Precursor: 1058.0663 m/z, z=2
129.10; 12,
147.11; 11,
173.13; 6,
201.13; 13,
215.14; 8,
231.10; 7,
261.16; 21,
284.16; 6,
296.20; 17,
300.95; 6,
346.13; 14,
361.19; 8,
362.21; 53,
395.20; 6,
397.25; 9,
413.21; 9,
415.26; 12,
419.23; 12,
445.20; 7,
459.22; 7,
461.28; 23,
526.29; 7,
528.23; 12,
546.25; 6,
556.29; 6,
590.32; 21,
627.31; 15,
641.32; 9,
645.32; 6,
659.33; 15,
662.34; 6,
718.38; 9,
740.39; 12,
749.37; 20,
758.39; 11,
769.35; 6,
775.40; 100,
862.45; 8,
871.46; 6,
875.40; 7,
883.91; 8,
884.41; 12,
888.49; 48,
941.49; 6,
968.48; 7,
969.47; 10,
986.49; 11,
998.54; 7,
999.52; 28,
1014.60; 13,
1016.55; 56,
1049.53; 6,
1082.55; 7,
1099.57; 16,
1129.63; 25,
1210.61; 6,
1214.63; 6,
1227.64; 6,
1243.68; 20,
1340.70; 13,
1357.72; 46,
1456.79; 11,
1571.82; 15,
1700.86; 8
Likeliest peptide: LSITEDVNNIQIGQEVTNK (confidence 99%)
Modified residues: none
Chemical formula: C89H151N25O34
Calculated mass: 2114.0855 Da
Intensity explained: 77%
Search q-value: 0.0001
Stretches of unproven order: L1-S2, I3-T4
Ions assigned: {"129.10": "y1-H2O", "147.11": "y1", "173.13": "a2", "201.13": "b2", "215.14": "internal IT", "231.10": "internal TE", "261.16": "y2", "296.20": "b3-H2O", "346.13": "internal TED", "362.21": "y3", "397.25": "b4-H2O", "415.26": "b4", "445.20": "internal TEDV", "459.22": "internal ITED", "461.28": "y4", "526.29": "b5-H2O", "590.32": "y5", "641.32": "b6-H2O", "659.33": "b6", "718.38": "y6", "740.39": "b7-H2O", "775.40": "y7", "871.46": "y8-NH3", "888.49": "y8", "968.48": "b9-H2O", "969.47": "b9-NH3", "986.49": "b9", "998.54": "y9-H2O", "999.52": "y9-NH3", "1016.55": "y9", "1082.55": "b10-NH3", "1099.57": "b10", "1129.63": "y10", "1210.61": "b11-NH3", "1227.64": "b11", "1243.68": "y11", "1357.72": "y12", "1456.79": "y13", "1571.82": "y14", "1700.86": "y15"}

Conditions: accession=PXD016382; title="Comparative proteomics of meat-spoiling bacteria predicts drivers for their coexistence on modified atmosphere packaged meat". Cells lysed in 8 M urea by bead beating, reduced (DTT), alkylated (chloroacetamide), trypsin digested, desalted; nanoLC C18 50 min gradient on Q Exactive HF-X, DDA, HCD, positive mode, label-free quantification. The sample: material: bacterial cells; medium: meat simulation medium; time: exponential growth phase. The proteins underwent trypsin digestion. These are HCD spectra acquired on Q Exactive HF-X.